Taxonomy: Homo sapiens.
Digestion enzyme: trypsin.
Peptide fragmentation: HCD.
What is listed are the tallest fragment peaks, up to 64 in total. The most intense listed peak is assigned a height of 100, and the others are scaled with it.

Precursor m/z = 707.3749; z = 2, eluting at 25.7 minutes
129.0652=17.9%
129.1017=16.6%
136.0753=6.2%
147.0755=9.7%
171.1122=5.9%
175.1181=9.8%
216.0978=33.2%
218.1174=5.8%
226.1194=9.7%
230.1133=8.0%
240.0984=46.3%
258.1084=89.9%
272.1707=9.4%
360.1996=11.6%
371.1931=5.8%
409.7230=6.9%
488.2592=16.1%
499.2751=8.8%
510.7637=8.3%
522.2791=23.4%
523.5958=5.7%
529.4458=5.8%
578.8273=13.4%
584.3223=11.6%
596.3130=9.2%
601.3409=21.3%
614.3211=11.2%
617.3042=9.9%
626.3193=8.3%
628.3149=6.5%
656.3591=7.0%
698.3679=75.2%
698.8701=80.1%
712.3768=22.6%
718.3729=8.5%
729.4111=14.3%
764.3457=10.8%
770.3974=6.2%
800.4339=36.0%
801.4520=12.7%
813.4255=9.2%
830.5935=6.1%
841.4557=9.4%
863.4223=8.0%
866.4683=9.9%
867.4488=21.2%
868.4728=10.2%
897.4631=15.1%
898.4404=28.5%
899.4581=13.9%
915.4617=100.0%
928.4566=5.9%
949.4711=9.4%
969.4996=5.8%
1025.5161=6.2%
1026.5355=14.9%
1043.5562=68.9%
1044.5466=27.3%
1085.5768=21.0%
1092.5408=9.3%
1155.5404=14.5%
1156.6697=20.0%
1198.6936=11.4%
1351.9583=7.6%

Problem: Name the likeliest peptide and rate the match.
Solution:
- (ac)-SQIKDAQLQNAR (0.99)

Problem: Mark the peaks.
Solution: y1 at 175.1181 | a2 at 230.1133 | b2-H2O at 240.0984 | b2 at 258.1084 | y3 at 360.1996 | b3 at 371.1931 | y4 at 488.2592 | y9^2 at 522.2791 | y10^2 at 578.8273 | y5-NH3 at 584.3223 | b5-H2O at 596.3130 | y5 at 601.3409 | b5 at 614.3211 | precursor-H2O^2 at 698.3679 | precursor-NH3^2 at 698.8701 | y6-NH3 at 712.3768 | y6 at 729.4111 | y7 at 800.4339 | b7 at 813.4255 | y8-H2O at 897.4631 | y8-NH3 at 898.4404 | y8 at 915.4617 | y9-NH3 at 1026.5355 | y9 at 1043.5562